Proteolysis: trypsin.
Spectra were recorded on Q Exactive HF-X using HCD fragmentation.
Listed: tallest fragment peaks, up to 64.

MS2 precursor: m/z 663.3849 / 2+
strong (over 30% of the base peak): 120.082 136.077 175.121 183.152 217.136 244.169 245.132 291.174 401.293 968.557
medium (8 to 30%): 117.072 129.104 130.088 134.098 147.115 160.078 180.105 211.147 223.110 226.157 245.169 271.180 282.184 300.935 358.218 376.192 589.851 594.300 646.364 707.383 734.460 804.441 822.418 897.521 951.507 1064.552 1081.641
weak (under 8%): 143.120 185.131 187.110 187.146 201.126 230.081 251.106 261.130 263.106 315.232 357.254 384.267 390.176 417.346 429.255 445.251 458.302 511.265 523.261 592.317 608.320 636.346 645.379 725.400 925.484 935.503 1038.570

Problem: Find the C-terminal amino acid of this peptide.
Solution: Lysine, i.e. K.

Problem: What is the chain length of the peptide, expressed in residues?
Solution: 11 residues long.

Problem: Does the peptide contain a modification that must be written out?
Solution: None.

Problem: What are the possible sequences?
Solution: FPIAYYLTIPK
Estimated probability: 99%

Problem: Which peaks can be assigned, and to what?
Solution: 120.082 (imm F), 129.104 (y1-18), 130.088 (y1-17), 136.077 (imm Y), 147.115 (y1), 217.136 (a2), 226.157 (y2-18), 244.169 (y2), 245.132 (b2), 282.184 (int. PIA), 357.254 (y3), 358.218 (b3), 429.255 (b4), 445.251 (int. PIAY), 458.302 (y4), 511.265 (int. IAYY), 589.851 (y10(2+)), 592.317 (b5), 734.460 (y6), 897.521 (y7), 951.507 (b8-18), 968.557 (y8), 1081.641 (y9)

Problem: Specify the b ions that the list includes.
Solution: b2, b3, b4 and b5.

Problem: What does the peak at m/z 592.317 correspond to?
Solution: It is b5 at m/z 592.317: the first 5 residues (FPIAY), charge 1+.

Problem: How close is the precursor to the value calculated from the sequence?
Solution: Taking 663.3788 as the calculated m/z, the error equals +9.1 ppm.